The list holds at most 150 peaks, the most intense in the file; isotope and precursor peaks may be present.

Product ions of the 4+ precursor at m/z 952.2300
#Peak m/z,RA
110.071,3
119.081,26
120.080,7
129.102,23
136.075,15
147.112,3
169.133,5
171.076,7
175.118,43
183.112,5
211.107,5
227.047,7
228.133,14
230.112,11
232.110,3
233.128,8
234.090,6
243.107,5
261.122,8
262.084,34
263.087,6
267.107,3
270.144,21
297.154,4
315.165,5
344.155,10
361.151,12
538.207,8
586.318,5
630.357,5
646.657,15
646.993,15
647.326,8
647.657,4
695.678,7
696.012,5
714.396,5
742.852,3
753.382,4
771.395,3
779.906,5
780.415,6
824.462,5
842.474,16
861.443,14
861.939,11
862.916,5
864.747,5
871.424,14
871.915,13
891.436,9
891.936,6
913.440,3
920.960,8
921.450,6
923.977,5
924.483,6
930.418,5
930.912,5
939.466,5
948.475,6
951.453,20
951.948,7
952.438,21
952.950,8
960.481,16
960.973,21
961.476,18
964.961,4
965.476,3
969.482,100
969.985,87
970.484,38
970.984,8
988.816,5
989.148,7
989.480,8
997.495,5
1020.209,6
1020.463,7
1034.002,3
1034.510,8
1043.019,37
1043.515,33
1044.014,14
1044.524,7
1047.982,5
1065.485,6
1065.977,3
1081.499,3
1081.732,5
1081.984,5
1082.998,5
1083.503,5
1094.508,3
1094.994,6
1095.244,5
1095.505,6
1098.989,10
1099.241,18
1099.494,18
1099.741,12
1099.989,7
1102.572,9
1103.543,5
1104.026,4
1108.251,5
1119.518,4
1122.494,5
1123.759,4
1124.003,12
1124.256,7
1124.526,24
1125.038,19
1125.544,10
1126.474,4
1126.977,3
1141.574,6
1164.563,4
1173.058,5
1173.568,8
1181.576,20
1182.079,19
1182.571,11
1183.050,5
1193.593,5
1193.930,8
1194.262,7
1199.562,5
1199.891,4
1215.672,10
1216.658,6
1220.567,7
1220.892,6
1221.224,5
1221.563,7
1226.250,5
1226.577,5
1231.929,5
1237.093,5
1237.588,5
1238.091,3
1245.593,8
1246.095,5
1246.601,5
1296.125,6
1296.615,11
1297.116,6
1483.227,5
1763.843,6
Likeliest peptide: LNSASLKQPYITQNYFPVGTVVEYEC(cam)RPGYRR - 0.90
Modified residues: carbamidomethylation on C26; Molecular formula: C171H261N47O50S; Mass error: -3.6 ppm; Intensity explained: 56%; Cleavages seen: 15 of 31; Measured neutral mass: 3804.891 Da
Assigned peaks: y16++ at 969.482, y16++ M+1 at 969.985, y1 at 175.118, y16++ M+2 at 970.484, y17++ at 1043.019, y17++ M+1 at 1043.515, y16-NH3++ at 960.973, y19++ at 1181.576, y19++ M+1 at 1182.079, y16-NH3++ M+1 at 961.476, b8 at 842.474, y16-H2O++ at 960.481, y16+++ at 646.657, imm Y at 136.075, y16+++ M+1 at 646.993, b2 at 228.133, y14++ at 871.424, b15++ at 861.443, y17++ M+2 at 1044.014, b15++ M+1 at 861.939, y19++ M+2 at 1182.571, TQ internal at 230.112, b11 at 1215.672, TQN internal at 344.155, b10 at 1102.572, y17-NH3++ at 1034.510, PY-CO internal at 233.128, y30+++ M+1 at 1193.930, y19-NH3++ M+1 at 1173.568, y15++ at 920.960, PY internal at 261.122, y16+++ M+2 at 647.326, y16++ M+3 at 970.984, y24+++ M+2 at 989.480, y20++ at 1245.593, y17+++ at 695.678, y24+++ M+1 at 989.148, y30+++ M+2 at 1194.262, imm F at 120.080, y17++ M+3 at 1044.524, y21++ at 1296.125, b14++ M+1 at 780.415, y14-NH3++ at 862.916, y17+++ M+1 at 696.012, b8-H2O at 824.462, y20++ M+2 at 1246.601, b20-NH3++ at 1103.543, b3 at 315.165, b14++ at 779.906, b2-NH3 at 211.107, y19-NH3++ at 1173.058, y20-NH3++ M+1 at 1237.588, y24+++ at 988.816, QN internal at 243.107, y30+++ at 1193.593, b6 at 586.318, y20-NH3++ at 1237.093, y20++ M+1 at 1246.095, y16+++ M+3 at 647.657, b3-H2O at 297.154, y20-NH3++ M+2 at 1238.091, y17-H2O++ at 1034.002, y11++ at 742.852, b14-NH3++ at 771.395

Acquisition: Source species: Homo sapiens. Conditions of this sample: material: urine; clinical group: healthy; extract: protein fraction (ultrafiltration retentate, digested); fraction: fraction 7-9; method: LC-MS/MS, Q Exactive. Fragmentation mode: HCD.